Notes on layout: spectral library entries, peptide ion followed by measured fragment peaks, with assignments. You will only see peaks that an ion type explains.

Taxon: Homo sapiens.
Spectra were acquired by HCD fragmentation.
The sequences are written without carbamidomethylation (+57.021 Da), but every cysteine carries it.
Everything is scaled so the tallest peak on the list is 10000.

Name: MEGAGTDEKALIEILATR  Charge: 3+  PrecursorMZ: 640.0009
[
175.12 (5527) [y1]
200.14 (1665) [KA internal]
233.09 (10000) [a2]
245.08 (1267) [DE internal]
256.09 (1031) [GTD-H2O internal]
261.09 (4731) [b2]
274.10 (621) [GTD internal]
276.17 (994) [y2]
318.11 (3667) [b3]
329.18 (1003) [EKA internal]
347.20 (3215) [y3]
460.29 (4089) [y4]
573.37 (3884) [y5]
702.41 (7549) [y6]
765.43 (1261) [y14²⁺]
815.50 (6807) [y7]
829.46 (3865) [y16²⁺]
884.97 (1343) [y17-H2O²⁺]
893.98 (1262) [y17²⁺]
928.58 (6162) [y8]
999.62 (8926) [y9]
1103.49 (608) [b11]
1127.72 (2240) [y10]
1256.75 (1169) [y11]
1371.77 (601) [y12]
]
Certainty: confident

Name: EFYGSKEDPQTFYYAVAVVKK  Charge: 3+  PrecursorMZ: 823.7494
[
120.08 (5737) [imm F]
129.10 (4534) [y1-H2O]
136.08 (10000) [imm Y]
143.12 (810) [AV-CO internal]
147.11 (1285) [y1]
171.11 (872) [AV internal]
207.11 (747) [YA-CO internal]
226.12 (1382) [PQ internal]
228.17 (1145) [VK internal]
235.11 (972) [YA internal]
242.15 (1057) [AVA internal]
249.12 (9224) [a2]
259.11 (1248) [b2-H2O]
270.18 (663) [VAV internal]
275.21 (2688) [y2]
277.12 (3228) [b2]
283.14 (1317) [FY-CO internal]
299.14 (995) [YY-CO internal]
309.16 (1211) [PQT-H2O internal]
311.14 (737) [FY internal]
327.13 (701) [YY internal]
327.17 (751) [PQT internal]
334.18 (845) [YAV internal]
341.22 (1487) [AVAV internal]
374.28 (2493) [y3]
398.17 (791) [YYA internal]
405.21 (1500) [YAVA internal]
422.17 (1058) [b3-H2O]
473.34 (1407) [y4]
544.38 (2803) [y5]
632.78 (1266) [b11-H2O²⁺]
643.45 (1923) [y6]
714.49 (3760) [y7]
877.55 (4622) [y8]
938.39 (3621) [b8-H2O]
956.40 (3052) [b8]
1040.61 (4204) [y9]
1163.50 (740) [b10-H2O]
1181.51 (670) [b10]
1187.68 (1818) [y10]
1264.55 (1013) [b11-H2O]
1265.55 (1031) [b11-H2O isotope]
1282.55 (630) [b11]
1288.73 (1181) [y11]
1513.85 (851) [y13]
]
Certainty: confident

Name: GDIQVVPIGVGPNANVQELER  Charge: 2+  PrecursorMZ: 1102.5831
[
175.12 (517) [y1]
200.14 (260) [QV-CO internal]
228.13 (477) [QV internal]
242.15 (1132) [IQ internal]
258.14 (197) [a3]
268.17 (417) [PIG internal]
286.14 (914) [b3]
327.20 (300) [QVV internal]
341.22 (433) [IQV internal]
357.18 (128) [DIQ internal]
367.23 (264) [VPIG internal]
371.19 (254) [QEL internal]
396.19 (176) [b4-H2O]
414.20 (1107) [b4]
417.24 (238) [y3]
485.27 (544) [a5]
495.25 (237) [b5-H2O]
496.24 (920) [b5-NH3]
513.27 (2258) [b5]
595.31 (107) [b6-NH3]
612.33 (684) [b6]
674.35 (329) [y5]
773.41 (250) [y6]
796.92 (479) [y15²⁺]
887.46 (252) [y7]
958.50 (239) [y8]
1072.53 (107) [y9]
1169.59 (1121) [y10]
1209.57 (112) [y11-NH3]
1226.61 (2725) [y11]
1325.67 (504) [y12]
1382.70 (1648) [y13]
1574.82 (255) [y15-H2O]
1575.81 (521) [y15-NH3]
1592.84 (10000) [y15]
1691.90 (1384) [y16]
1790.97 (296) [y17]
]
Certainty: confident

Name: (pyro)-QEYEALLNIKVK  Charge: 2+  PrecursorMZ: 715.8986
[
129.10 (2695) [y1-H2O]
130.09 (648) [y1-NH3]
136.08 (10000) [imm Y]
147.11 (1533) [y1]
200.14 (512) [LN-CO internal]
201.09 (354) [EA internal]
228.13 (1497) [LN internal]
228.17 (337) [y2-H2O]
241.08 (536) [b2]
242.19 (754) [IK internal]
246.18 (1338) [y2]
265.12 (942) [EY-CO internal]
293.11 (4119) [EY internal]
341.22 (2076) [LLN internal]
356.23 (387) [NIK internal]
364.15 (1820) [YEA internal]
374.28 (2151) [y3]
376.15 (1254) [a3]
404.14 (3757) [b3]
412.25 (846) [ALLN internal]
449.81 (311) [y8²⁺]
454.30 (435) [LLNI internal]
455.30 (597) [NIKV internal]
487.36 (878) [y4]
505.19 (493) [a4]
533.19 (3384) [b4]
584.38 (352) [y5-NH3]
586.21 (415) [b5-H2O]
601.40 (2446) [y5]
604.22 (2336) [b5]
827.57 (3000) [y7]
898.61 (3728) [y8]
1009.64 (598) [y9-H2O]
1027.65 (1344) [y9]
]
Certainty: confident